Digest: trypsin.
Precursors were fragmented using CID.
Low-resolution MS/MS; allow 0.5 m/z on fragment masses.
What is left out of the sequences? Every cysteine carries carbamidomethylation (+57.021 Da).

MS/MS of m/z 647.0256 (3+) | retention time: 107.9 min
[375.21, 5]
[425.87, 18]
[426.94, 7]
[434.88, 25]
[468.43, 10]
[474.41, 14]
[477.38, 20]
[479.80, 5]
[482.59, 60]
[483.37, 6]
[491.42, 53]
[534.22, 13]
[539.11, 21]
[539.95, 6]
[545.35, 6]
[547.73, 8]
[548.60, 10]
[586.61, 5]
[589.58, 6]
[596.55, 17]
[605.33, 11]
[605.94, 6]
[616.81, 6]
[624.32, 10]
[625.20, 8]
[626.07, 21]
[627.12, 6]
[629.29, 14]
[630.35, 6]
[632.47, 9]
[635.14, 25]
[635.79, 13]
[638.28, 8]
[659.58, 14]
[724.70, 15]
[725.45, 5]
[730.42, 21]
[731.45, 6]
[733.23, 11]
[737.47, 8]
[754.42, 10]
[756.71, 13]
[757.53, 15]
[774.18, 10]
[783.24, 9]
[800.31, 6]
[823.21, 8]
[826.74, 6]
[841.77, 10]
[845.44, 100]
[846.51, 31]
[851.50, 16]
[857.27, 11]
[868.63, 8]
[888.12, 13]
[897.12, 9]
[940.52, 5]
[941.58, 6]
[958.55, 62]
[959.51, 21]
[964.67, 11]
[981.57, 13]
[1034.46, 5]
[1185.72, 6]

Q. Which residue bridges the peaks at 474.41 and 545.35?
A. The separation is 70.94, consistent with alanine (A) at residue mass 71.04.

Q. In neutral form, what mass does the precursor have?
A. 1938.055 Da = 3 × (m/z − 1.00728).

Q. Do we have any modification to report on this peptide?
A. None to report.

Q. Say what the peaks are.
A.
375.21 → y3
474.41 → y4
545.35 → y5
730.42 → y7
845.44 → y8
958.55 → y9
479.80 → y9^2+
1185.72 → y11
841.77 → y15^2+
754.42 → b6
868.63 → b7
434.88 → b7^2+
981.57 → b8
491.42 → b8^2+
605.33 → b10^2+
783.24 → b14^2+
940.52 → y9-18
624.32 → b5-17
737.47 → b6-17
851.50 → b7-17
596.55 → b10-18^2+
774.18 → b14-18^2+
888.12 → b16-18^2+
897.12 → b16^2+ or y16-18^2+
731.45 → y7 isotope
846.51 → y8 isotope
959.51 → y9 isotope

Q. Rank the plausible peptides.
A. QENRLLNIIDANAVLDK (prob. 99%)

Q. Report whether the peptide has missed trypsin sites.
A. Missed after R4; count 1.

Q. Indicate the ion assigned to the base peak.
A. The ion y8 accounts for m/z 845.44: the last 8 residues (DANAVLDK), charge 1+.

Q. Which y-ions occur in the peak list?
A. y3, y4, y5, y7, y8, y9, y11 and y15.